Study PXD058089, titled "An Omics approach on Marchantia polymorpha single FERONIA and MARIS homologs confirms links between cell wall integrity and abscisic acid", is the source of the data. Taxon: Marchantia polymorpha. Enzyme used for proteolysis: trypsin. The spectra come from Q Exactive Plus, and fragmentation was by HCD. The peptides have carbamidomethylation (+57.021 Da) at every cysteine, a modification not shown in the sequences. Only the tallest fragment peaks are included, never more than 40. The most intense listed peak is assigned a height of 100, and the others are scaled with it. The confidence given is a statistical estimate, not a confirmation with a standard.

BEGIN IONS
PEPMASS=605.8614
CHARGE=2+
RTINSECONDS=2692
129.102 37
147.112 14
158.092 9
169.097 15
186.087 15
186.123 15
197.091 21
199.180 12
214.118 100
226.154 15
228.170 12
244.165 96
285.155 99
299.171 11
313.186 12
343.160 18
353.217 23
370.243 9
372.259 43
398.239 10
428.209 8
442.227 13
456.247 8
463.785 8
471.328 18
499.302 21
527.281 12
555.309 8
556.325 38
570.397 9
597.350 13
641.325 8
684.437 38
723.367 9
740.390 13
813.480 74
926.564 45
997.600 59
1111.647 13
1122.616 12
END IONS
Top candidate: VNALENVVKPK
Posterior probability: 99%
Modifications: none; Precursor error: +0.1 ppm; Bond coverage: 10 of 10; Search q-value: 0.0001; Measured neutral mass: 1209.708 Da
Explained peaks: 129.102 [y(1)-H2O], 147.112 [y(1)], 158.092 [internal NA-CO], 186.087 [internal NA], 186.123 [a(2)], 197.091 [b(2)-NH3], 214.118 [b(2)], 226.154 [y(2)-H2O], 228.170 [internal VK], 244.165 [y(2)], 285.155 [b(3)], 299.171 [internal NAL], 313.186 [internal NVV], 343.160 [internal ENV], 370.243 [a(4)], 372.259 [y(3)], 398.239 [b(4)], 442.227 [internal ENVV], 456.247 [internal LENV], 463.785 [y(8)(2+)], 471.328 [y(4)], 499.302 [y(9)(2+)], 527.281 [b(5)], 556.325 [y(10)(2+)], 570.397 [y(5)], 597.350 [p-NH3(2+)], 641.325 [b(6)], 684.437 [y(6)], 723.367 [b(7)-NH3], 740.390 [b(7)], 813.480 [y(7)], 926.564 [y(8)], 997.600 [y(9)], 1111.647 [y(10)]